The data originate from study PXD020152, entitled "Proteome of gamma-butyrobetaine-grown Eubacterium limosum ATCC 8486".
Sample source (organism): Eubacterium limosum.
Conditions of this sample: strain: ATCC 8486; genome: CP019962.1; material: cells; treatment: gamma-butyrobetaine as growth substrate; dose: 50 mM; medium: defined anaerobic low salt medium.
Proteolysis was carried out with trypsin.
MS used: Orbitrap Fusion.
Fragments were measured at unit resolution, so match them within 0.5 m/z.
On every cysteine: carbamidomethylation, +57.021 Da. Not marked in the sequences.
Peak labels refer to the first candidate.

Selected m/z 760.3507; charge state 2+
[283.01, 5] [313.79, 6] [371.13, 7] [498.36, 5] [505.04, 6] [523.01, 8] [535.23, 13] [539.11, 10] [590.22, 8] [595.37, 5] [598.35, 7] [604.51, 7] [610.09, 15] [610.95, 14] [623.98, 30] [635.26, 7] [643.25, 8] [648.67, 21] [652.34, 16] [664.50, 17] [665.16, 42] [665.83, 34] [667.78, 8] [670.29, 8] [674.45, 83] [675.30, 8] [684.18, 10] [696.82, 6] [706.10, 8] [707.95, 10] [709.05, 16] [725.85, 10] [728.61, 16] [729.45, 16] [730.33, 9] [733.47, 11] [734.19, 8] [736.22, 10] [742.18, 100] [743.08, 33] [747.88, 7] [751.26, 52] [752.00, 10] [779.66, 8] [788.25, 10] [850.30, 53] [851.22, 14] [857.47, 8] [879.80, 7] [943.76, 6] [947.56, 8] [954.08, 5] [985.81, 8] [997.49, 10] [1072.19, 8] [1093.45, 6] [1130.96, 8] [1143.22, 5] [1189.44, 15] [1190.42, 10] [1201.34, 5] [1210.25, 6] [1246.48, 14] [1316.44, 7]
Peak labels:
ion	m/z
y5	535.23
y7 +WE	850.30
y10 +PEI	1189.44
y10²⁺	595.37
y11 +G	1246.48
y11²⁺	623.98
y12²⁺ +T	674.45
b7	670.29
b11	1201.34
b12 +D	1316.44
b6-H2O	539.11
b7-H2O	652.34
prec-H2O²⁺	751.26
y7 iso1	851.22
y10 iso1	1190.42
Potential peptides: {"ATTGPEIWEDTDGK": 0.99}
Elemental formula: C65H98N16O26; Monoisotopic mass: 1518.6838 Da; Share of listed intensity explained: 35%; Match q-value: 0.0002; Measured neutral mass: 1518.687 Da; Order taken from the database: A1-T2, P5-I7, W8-E9, D10-T11, G13-K14